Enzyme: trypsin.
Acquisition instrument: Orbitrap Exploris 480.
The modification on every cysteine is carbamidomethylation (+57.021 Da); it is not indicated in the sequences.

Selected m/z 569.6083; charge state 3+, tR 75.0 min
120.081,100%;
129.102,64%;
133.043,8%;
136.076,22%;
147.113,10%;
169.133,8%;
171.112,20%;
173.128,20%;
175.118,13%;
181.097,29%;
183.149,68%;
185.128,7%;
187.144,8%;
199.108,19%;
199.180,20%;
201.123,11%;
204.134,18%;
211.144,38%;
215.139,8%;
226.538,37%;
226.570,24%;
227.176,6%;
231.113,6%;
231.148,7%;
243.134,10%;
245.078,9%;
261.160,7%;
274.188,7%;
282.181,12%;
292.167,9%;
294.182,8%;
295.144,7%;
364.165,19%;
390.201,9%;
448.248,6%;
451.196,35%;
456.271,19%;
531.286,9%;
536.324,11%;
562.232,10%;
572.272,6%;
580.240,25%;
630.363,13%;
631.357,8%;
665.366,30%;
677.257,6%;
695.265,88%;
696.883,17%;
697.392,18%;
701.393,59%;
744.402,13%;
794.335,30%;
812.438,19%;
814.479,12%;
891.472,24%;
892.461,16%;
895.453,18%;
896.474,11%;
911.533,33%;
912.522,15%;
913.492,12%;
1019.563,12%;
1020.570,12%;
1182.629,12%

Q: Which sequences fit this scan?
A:
1) KFFLEFTVDESCGK (confidence 0.99)

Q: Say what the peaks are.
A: [(120.081, "Imm-F"), (129.102, "y(1)-H2O"), (133.043, "Imm-C(cam)"), (147.113, "y(1)"), (204.134, "y(2)"), (364.165, "y(3)"), (390.201, "int FLE"), (451.196, "y(4)"), (536.324, "b(4)"), (562.232, "y(5)-H2O"), (580.240, "y(5)"), (665.366, "b(5)"), (677.257, "y(6)-H2O"), (695.265, "y(6)"), (794.335, "y(7)"), (812.438, "b(6)")]

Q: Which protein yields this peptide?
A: NADH:ubiquinone oxidoreductase, NADH-binding (51 kD) subunit (Ferpe_1118, H9UCH6), residues 446 to 459.

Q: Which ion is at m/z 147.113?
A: The ion at m/z 147.113 is y(1), corresponding to the last residue (K), charge 1+.

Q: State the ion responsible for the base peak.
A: The ion Imm-F accounts for m/z 120.081: the immonium ion of phenylalanine.

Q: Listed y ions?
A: y1, y2, y3, y4, y5, y6 and y7.